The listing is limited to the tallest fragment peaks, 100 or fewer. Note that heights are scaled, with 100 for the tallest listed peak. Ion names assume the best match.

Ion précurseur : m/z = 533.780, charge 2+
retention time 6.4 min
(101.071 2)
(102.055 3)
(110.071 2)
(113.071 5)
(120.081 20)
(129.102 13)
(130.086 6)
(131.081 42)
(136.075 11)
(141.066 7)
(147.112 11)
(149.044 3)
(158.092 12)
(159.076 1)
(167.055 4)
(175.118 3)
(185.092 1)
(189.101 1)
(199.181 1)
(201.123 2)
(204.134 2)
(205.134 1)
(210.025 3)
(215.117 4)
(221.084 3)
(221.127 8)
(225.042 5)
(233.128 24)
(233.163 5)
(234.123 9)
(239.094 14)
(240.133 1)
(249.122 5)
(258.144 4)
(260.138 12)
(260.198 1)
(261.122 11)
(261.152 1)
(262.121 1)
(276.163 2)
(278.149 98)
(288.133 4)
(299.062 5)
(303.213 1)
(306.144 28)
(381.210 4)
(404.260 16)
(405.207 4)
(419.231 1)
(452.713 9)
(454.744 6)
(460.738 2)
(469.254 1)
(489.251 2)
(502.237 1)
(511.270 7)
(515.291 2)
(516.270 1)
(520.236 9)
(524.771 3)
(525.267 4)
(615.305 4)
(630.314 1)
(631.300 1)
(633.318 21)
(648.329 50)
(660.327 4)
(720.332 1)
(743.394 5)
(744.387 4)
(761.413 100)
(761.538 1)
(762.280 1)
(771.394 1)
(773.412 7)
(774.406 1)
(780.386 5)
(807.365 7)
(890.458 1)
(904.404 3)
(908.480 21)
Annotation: y1 = 147.112 | y2 = 303.213 | y3 = 404.260 | y5 = 648.329 | y6 = 761.413 | y6 2+ = 381.210 | y7 = 908.480 | y7 2+ = 454.744 | b1 = 159.076 | b2 = 306.144 | b3 = 419.231 | y1-H2O = 129.102 | y1-NH3 = 130.086 | y4-H2O = 515.291 | y4-NH3 = 516.270 | y5-H2O = 630.314 | y5-NH3 = 631.300 | y6-NH3 = 744.387 | b2-H2O = 288.133 | a1 = 131.081 | a2 = 278.149 | parent-H2O 2+ = 524.771 | parent-NH3 2+ = 525.267 | imm. E = 102.055 | imm. F = 120.081
Shortlist:
1. [Carbamidomethyl]-TFLDETRK (prob. 0.80)
Neutral mass: 1065.545 Da

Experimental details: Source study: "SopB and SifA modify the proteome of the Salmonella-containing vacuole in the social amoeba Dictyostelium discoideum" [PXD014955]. The study covers Dictyostelium discoideum and Salmonella enterica subsp. enterica serovar Typhimurium str. 14028S. Proteins were subjected to digestion with trypsin. Instrument = Q Exactive; fragmentation = HCD.